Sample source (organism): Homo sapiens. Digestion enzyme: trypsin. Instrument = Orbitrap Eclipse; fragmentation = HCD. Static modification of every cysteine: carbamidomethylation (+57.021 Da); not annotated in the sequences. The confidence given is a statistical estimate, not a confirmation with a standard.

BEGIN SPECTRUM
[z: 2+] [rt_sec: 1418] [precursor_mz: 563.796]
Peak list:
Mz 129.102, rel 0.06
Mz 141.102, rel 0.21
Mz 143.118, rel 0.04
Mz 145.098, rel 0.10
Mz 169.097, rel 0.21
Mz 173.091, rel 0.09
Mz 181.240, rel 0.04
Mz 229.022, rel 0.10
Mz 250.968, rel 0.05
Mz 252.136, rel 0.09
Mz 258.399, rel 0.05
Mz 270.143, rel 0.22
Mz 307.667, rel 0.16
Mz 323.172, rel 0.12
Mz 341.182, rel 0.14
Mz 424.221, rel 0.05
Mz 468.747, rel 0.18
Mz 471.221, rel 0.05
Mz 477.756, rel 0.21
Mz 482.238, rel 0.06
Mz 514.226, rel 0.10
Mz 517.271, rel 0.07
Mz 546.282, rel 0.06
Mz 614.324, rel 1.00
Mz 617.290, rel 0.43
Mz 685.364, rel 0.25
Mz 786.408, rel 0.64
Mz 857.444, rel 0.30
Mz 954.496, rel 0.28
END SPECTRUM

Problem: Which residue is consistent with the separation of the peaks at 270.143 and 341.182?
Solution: gap=71.039; residue=alanine (A); residue mass=71.037

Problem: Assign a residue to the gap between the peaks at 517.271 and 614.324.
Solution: That is a gap of 97.053, so it matches proline (P) (residue mass 97.053).

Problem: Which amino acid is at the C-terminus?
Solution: That is arginine (R).

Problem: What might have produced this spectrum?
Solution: ATPATAPGTSPR
Chance of being right: 99%

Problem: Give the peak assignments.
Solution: 517.271 y5, 614.324 y6, 307.667 y6^2+, 685.364 y7, 786.408 y8, 857.444 y9, 954.496 y10, 477.756 y10^2+, 173.091 b2, 270.143 b3, 341.182 b4, 468.747 y10-H2O^2+, 252.136 b3-H2O, 323.172 b4-H2O, 424.221 b5-H2O, 145.098 a2, 141.102 PA-CO internal, 169.097 PA internal

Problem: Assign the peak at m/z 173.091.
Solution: It is b2 at m/z 173.091: the first 2 residues (AT), charge 1+.

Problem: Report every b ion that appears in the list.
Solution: b2, b3 and b4.